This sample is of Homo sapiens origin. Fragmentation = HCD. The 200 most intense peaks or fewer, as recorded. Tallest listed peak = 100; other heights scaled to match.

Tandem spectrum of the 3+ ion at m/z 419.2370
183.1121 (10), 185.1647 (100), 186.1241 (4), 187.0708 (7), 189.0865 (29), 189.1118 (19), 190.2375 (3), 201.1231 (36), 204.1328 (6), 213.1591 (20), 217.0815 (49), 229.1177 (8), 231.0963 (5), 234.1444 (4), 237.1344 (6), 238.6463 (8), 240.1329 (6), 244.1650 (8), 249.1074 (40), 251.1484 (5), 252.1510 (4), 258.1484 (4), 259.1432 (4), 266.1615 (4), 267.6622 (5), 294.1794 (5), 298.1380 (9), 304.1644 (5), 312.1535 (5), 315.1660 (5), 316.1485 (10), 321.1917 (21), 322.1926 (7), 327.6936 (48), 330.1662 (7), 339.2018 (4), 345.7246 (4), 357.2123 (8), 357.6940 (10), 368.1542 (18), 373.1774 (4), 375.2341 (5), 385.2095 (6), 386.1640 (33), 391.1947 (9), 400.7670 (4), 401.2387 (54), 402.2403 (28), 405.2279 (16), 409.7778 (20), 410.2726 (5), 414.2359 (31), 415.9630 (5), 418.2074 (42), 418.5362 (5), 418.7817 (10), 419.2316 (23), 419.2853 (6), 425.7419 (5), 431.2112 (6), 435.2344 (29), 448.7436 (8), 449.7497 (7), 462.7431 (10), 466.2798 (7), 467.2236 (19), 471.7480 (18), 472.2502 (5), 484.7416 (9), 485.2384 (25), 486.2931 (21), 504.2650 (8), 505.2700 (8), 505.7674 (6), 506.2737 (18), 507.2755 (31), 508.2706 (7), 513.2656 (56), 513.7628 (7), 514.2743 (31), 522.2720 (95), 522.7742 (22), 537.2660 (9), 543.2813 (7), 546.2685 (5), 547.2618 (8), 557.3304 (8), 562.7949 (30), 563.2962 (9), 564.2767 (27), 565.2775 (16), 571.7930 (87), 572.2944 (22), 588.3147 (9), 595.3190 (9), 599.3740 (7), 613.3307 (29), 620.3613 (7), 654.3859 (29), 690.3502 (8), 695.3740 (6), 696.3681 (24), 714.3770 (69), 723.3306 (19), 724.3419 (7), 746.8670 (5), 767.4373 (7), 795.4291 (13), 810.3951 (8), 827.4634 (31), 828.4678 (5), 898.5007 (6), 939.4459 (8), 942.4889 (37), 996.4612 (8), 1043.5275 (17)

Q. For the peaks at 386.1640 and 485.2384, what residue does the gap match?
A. They sit 99.0744 apart, and that matches valine (V) (residue mass 99.0684).

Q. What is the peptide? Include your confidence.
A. LVTDLTKVHTE (0.99)

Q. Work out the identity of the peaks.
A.
a2 185.1647
y9^2 522.2720
y6 714.3770
y9-H2O^2 513.2656
TD internal 217.0815
y2 249.1074
y8 942.4889
VT internal 201.1231
y3 386.1640
y7^2 414.2359
y7 827.4634
y10-H2O^2 562.7949
y5 613.3307
TD-CO internal 189.0865
y4 485.2384
y6-H2O 696.3681
p^3 419.2316
y9^2+i 522.7742
b2 213.1591
y4-H2O 467.2236
y3-H2O 368.1542
y8^2 471.7480
y9 1043.5275
y7-H2O^2 405.2279
y6^2 357.6940
VTD internal 316.1485
VT-H2O internal 183.1121
y8-H2O^2 462.7431
y10-H2O^2+i 563.2962
VTD-H2O internal 298.1380
y5-H2O 595.3190
DL internal 229.1177
TDL internal 330.1662
y9-H2O^2+i 513.7628
TKVH internal 466.2798
TDLT internal 431.2112
VH internal 237.1344
TDL-H2O internal 312.1535
y2-H2O 231.0963
y8^2+i 472.2502
y7+i 828.4678

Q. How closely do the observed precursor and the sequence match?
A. The m/z should be 419.2346 in theory, so the error is +5.7 ppm.

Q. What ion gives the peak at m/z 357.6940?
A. Ion: y6^2. m/z: 357.6940. Corresponds to the last 6 residues (TKVHTE), charge 2+.

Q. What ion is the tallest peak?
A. m/z 185.1647 corresponds to a2, i.e. the first 2 residues (LV), charge 1+, minus CO.

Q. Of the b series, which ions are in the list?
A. b2.